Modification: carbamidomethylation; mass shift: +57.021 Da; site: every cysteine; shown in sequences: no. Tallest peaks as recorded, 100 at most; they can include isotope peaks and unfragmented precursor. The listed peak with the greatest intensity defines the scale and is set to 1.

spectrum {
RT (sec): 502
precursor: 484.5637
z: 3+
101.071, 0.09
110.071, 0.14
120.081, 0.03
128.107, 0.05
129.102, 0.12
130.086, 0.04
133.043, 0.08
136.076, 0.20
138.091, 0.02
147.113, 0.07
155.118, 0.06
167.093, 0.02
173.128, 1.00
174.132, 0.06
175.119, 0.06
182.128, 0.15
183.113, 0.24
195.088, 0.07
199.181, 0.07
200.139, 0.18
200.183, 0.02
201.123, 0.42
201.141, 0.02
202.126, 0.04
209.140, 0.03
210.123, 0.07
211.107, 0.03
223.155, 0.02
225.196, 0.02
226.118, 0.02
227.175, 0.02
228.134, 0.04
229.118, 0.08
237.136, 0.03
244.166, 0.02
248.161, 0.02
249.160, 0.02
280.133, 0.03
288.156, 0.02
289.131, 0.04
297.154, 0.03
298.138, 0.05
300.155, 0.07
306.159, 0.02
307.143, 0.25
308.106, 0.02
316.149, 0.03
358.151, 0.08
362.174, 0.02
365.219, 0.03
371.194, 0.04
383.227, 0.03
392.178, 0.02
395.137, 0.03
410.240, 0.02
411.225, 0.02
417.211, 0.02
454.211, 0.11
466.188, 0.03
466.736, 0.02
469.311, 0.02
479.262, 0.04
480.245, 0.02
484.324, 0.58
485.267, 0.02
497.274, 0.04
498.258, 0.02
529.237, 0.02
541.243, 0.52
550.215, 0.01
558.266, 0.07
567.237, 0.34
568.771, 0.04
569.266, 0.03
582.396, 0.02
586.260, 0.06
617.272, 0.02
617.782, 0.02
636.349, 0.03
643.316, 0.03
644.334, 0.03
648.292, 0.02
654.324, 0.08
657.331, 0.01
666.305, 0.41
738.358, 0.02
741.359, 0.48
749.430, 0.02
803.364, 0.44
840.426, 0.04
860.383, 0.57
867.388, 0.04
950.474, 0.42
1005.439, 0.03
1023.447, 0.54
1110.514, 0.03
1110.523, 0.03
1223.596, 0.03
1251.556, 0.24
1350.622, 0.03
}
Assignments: 175.119 -> y1 +R, 306.159 -> y2 +M, 466.188 -> y3 +C, 567.237 -> y4 +T, 666.305 -> y5 +V, 803.364 -> y6 +H, 860.383 -> y7 +G, 1023.447 -> y8 +Y, 568.771 -> y9^2 +I, 1251.556 -> y10 +D, 1350.622 -> y11 +V, 201.123 -> b2 +TV, 316.149 -> b3 +D, 289.131 -> y2-NH3, 550.215 -> y4-NH3, 648.292 -> y5-H2O, 1005.439 -> y8-H2O, 617.272 -> y10-H2O^2, 183.113 -> b2-H2O, 298.138 -> b3-H2O, 411.225 -> b4-H2O, 173.128 -> a2, 288.156 -> a3, 167.093 -> internal GH-CO, 195.088 -> internal GH, 209.140 -> internal HV-CO, 229.118 -> internal DI, 237.136 -> internal HV, 358.151 -> internal YGH, 392.178 -> internal DIY, 110.071 -> H immonium, 133.043 -> C(cam) immonium, 136.076 -> Y immonium, 174.132 -> a2+i, 202.126 -> b2+i
Best match: TVDIYGHVTCMR 99%
Chemical formula: C61H98N18O19S2
Calculated monoisotopic mass: 1450.6697 Da
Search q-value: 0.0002
Stretches of unproven order: none
Another precursor seems to contribute: QVSISFCK (2+), giving 147.113 -> y1, 228.134 -> b2, 307.143 -> y2, 454.211 -> y3, 541.243 -> y4, 654.324 -> y5, 741.359 -> y6, 840.426 -> y7

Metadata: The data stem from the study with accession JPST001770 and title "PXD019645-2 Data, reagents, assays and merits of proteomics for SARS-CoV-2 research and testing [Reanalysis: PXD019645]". Digested with trypsin. Recorded on Orbitrap Fusion Lumos.